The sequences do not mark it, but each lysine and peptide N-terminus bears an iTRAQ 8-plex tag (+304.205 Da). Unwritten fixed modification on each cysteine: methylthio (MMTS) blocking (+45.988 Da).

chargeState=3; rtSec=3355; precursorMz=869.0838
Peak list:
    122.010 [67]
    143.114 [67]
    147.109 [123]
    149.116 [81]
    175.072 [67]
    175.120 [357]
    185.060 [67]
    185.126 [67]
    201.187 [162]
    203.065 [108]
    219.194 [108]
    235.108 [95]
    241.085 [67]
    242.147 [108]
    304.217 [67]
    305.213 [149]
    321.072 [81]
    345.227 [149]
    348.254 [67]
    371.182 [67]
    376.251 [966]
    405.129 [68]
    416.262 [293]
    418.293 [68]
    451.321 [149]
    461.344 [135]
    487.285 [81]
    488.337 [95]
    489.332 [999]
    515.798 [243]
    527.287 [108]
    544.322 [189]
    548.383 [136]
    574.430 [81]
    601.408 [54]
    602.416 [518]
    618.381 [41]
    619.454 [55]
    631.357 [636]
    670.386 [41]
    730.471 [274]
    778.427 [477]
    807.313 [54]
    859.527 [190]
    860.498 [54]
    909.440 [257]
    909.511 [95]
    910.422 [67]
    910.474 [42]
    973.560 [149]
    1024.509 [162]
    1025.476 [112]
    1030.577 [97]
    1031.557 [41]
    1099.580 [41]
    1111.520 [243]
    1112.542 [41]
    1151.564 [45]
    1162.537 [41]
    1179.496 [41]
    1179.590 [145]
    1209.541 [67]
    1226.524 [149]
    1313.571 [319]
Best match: AILQENGCLSDSDMFSQAGLR [0.99]
PTMs: only the fixed ones
Elemental formula: C101[13C]7H177N30[15N]O37S3
Bond coverage: 17 of 20
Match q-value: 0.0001
Protein: Leucine-rich PPR motif-containing protein, mitochondrial (LRPPRC, P42704)
Peak labels:
int SD-CO: 175.072
y1: 175.120
int SD: 203.065
int FS: 235.108
intact tag: 305.213
int NGC: 321.072
y3: 345.227
a1: 348.254
b1: 376.251
y4: 416.262
a2: 461.344
b2: 489.332
y5-NH3: 527.287
y5: 544.322
a3: 574.430
b3: 602.416
y6: 631.357
b4: 730.471
y7: 778.427
b5: 859.527
b6: 973.560
b7: 1030.577
y10: 1111.520
b8-NH3: 1162.537
b8: 1179.590
y11-NH3: 1209.541
y11: 1226.524
y12: 1313.571

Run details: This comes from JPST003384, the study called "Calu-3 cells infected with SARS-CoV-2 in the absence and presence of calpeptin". Sampled organism(s): Homo sapiens. Experimental condition: strain: Calu-3; material: cells. Peptides were produced with trypsin as the protease. Data were collected on TripleTOF 5600.